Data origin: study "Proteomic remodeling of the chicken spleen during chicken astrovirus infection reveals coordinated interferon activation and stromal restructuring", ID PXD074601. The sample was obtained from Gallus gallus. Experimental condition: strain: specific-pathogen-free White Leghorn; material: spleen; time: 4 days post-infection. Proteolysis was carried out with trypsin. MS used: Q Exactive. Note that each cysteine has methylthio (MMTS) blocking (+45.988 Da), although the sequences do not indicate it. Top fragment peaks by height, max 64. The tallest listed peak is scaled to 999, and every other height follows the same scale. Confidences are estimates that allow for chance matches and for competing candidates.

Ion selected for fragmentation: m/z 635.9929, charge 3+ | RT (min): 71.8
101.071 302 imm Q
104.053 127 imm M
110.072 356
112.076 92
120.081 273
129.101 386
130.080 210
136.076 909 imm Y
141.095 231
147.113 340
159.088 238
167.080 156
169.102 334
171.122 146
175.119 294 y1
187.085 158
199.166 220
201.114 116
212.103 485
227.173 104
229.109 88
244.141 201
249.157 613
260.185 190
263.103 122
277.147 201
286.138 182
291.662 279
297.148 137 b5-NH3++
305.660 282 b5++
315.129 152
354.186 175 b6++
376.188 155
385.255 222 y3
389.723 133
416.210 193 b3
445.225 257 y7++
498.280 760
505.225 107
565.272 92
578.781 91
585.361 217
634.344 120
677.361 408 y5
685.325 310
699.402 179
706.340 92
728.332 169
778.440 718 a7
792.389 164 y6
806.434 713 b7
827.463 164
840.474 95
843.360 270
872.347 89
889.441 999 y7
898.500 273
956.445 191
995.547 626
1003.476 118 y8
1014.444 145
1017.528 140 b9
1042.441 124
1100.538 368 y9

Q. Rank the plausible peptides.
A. MQRPPPVPNPDYEPIR
Estimated probability: 99%
Close rivals: nothing close

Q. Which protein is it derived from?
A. T-cell surface glycoprotein CD3 epsilon chain (CD3e, B3VMQ8), residues 145 to 160 (other genes whose proteins hold it: 1).

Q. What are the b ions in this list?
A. b3, b5, b6, b7 and b9.

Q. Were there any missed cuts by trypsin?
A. None were missed.